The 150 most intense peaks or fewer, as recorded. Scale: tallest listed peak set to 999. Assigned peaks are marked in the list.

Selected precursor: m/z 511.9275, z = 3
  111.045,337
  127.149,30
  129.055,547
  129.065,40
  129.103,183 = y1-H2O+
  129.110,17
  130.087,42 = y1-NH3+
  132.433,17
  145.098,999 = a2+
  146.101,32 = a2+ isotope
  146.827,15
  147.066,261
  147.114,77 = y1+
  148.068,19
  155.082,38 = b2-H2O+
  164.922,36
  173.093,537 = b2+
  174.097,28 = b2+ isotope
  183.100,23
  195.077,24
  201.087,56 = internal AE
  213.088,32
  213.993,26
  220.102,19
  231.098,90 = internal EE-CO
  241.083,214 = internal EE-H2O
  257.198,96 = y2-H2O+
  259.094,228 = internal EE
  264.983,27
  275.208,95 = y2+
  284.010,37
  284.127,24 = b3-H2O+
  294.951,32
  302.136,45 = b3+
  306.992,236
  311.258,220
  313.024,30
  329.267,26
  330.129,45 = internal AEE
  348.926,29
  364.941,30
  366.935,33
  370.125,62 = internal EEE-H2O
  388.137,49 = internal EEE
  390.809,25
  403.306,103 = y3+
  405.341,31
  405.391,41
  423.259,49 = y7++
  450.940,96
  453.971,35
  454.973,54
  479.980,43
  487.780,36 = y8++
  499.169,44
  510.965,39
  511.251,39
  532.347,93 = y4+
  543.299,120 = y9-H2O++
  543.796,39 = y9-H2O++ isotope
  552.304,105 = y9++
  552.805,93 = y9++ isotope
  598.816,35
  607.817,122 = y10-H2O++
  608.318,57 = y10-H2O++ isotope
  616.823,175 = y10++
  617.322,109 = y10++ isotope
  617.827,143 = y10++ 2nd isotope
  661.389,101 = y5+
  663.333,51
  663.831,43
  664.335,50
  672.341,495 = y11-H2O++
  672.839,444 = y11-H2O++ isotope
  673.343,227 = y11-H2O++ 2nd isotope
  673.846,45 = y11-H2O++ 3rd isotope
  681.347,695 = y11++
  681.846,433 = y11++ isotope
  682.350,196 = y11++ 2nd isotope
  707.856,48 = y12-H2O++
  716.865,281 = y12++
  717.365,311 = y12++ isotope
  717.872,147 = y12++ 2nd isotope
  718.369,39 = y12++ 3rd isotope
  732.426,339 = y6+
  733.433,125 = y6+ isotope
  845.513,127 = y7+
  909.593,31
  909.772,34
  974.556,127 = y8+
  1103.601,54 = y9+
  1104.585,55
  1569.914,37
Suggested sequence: TAEEEELAEEKKK
Conf.: 99%
Modifications: none; Chemical formula: C64H108N16O27; Explained intensity: 74%; Bonds covered: 12 of 12; Protein's organism: Homo sapiens; Residues whose order the peaks leave open: none

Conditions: Source species: Homo sapiens. Cleavage enzyme: trypsin. Which fragmentation method? HCD.